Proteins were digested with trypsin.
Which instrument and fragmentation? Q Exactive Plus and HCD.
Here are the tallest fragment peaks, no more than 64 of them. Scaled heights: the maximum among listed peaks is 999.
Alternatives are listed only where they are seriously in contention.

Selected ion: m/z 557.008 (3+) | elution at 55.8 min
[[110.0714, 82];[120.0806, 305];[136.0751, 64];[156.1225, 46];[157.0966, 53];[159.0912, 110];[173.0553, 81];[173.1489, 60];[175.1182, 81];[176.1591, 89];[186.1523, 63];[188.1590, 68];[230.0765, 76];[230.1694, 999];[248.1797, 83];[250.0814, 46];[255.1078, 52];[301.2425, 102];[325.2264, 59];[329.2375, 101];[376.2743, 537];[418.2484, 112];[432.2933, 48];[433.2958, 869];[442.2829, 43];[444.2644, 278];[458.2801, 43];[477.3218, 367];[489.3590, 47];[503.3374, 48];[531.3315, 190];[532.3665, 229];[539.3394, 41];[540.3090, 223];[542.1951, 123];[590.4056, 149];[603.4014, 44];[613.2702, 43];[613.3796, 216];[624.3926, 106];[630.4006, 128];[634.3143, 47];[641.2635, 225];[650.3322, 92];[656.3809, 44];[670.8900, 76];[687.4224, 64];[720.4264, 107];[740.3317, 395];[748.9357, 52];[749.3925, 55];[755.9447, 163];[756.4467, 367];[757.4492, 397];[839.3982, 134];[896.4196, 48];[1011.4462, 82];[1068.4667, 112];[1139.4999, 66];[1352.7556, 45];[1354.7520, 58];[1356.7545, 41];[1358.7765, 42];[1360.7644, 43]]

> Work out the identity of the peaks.
136.0751 Y immonium, 230.1694 intact tag, 301.2425 a1, 329.2375 b1, 376.2743 y1, 444.2644 b2, 477.3218 y2, 540.3090 b5++, 590.4056 y3, 613.3796 y6++, 670.8900 y7++, 687.4224 y4-H2O

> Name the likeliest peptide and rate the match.
(+229.16)-VDYK(+229.16)DITK(+229.16)
Estimated probability: 0.98

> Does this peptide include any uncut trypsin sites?
Total missed: 1 (after K4).

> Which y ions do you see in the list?
y1, y2, y3, y6 and y7.